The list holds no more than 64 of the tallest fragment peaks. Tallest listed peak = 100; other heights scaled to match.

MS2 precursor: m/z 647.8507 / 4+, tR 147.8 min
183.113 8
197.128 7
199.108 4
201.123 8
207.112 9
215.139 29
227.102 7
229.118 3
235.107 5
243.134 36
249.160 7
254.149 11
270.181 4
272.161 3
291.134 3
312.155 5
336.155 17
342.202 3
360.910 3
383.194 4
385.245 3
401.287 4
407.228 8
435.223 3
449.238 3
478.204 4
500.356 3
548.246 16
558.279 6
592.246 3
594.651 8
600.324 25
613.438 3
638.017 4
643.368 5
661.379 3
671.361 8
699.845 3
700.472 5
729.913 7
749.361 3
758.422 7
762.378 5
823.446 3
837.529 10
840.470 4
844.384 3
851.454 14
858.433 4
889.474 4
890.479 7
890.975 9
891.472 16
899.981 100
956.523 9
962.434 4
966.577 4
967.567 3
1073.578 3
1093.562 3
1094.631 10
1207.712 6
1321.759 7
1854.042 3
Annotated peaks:
- 401.29: y3 +LIR
- 500.36: y4 +V
- 613.44: y5 +I
- 700.47: y6 +S
- 837.53: y7 +H
- 966.58: y8 +E
- 1094.63: y9 +Q
- 1207.71: y10 +L
- 1321.76: y11 +N
- 661.38: y11++
- 729.91: y12++ +H
- 758.42: y13++ +G
- 851.45: y15++ +GE
- 899.98: y16++ +P
- 600.32: y16+++
- 956.52: y17++ +I
- 638.02: y17+++
- 1073.58: y19++ +AY
- 243.13: b2 +IE
- 342.20: b3 +V
- 890.98: y16-H2O++
- 891.47: y16-NH3++
- 215.14: a2
- 183.11: VT-H2O internal
- 201.12: VT internal
- 207.11: AY-CO internal
- 229.12: EV internal
- 235.11: AY internal
- 254.15: VTA-H2O internal
- 272.16: VTA internal
- 336.16: TAY internal
- 435.22: VTAY internal
- 449.24: TAYI internal
- 478.20: PGEGH internal
- 592.25: PGEGHN internal
Ranked matches:
#1 IEVTAYIPGEGHNLQEHSIVLIR (prob. 0.99)
Matched intensity: 73% | Backbone bonds with an ion: 17 of 22 | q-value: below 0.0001 | From protein: Small ribosomal subunit protein uS12 (rpsL, Q8KAG8) | Location: 61-83 | Protein's organism: Chlorobaculum tepidum | Stretches of unproven order: I1-E2, A5-Y6, G9-E10, L21-R23

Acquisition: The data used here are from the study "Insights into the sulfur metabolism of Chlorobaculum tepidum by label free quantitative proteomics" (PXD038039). Sample species: Chlorobaculum tepidum TLS. Recorded for this sample: material: whole cell lysate; time: 40 hours post incubation. The proteins underwent trypsin digestion. Fragment ions were generated by HCD.